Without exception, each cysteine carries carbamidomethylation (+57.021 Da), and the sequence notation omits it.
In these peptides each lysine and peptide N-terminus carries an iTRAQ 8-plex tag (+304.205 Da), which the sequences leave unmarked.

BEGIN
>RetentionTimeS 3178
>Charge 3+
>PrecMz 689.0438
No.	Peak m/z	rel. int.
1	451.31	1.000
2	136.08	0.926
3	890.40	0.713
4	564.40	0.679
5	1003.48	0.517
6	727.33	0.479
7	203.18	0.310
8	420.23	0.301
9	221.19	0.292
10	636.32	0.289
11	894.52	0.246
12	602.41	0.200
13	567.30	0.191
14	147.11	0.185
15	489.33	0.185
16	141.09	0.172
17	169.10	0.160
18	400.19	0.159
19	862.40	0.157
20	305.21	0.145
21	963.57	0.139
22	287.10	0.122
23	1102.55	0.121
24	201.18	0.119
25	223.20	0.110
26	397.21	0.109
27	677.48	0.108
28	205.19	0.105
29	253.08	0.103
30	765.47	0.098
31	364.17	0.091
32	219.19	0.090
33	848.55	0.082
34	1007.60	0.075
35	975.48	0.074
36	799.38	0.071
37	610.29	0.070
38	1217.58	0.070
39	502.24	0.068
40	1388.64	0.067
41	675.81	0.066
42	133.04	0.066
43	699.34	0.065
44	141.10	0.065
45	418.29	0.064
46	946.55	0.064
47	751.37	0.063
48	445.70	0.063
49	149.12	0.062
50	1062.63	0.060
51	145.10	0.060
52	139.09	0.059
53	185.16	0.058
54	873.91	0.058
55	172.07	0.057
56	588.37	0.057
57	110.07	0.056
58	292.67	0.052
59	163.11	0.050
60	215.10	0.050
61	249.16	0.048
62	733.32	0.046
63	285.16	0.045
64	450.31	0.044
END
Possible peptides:
- DFCYLVN[+0.9840]GNLLK, secure
Molecular formula: C80[13C]14H149N21[15N]2O26S
Mass error: -3.8 ppm
Matched intensity: 59%
Bonds covered: 10 of 11
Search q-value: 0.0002
Observed mass: 2064.110 Da
Order taken from the database: G8-N9
Fragment matches: 133.04 (C(cam) immonium) | 136.08 (Y immonium) | 172.07 (internal GN) | 215.10 (internal VN[+0.9840]) | 285.16 (internal GNL) | 287.10 (internal N[+0.9840]GN) | 420.23 (b1+) | 451.31 (y1+) | 564.40 (y2+) | 567.30 (b2+) | 588.37 (y8++) | 677.48 (y3+) | 699.34 (a3+) | 727.33 (b3+) | 848.55 (y5+) | 862.40 (a4+) | 890.40 (b4+) | 946.55 (y6-NH3+) | 963.57 (y6+) | 975.48 (a5+) | 1003.48 (b5+) | 1062.63 (y7+) | 1102.55 (b6+) | 1217.58 (b7+) | 1388.64 (b9+)

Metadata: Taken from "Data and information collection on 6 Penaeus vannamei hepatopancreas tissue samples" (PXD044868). Sample: Penaeus vannamei. Sample details: material: hepatopancreas; treatment: white spot syndrome virus infection; time: 12 h post infection. Proteins were subjected to digestion with trypsin. MS used: Q Exactive HF.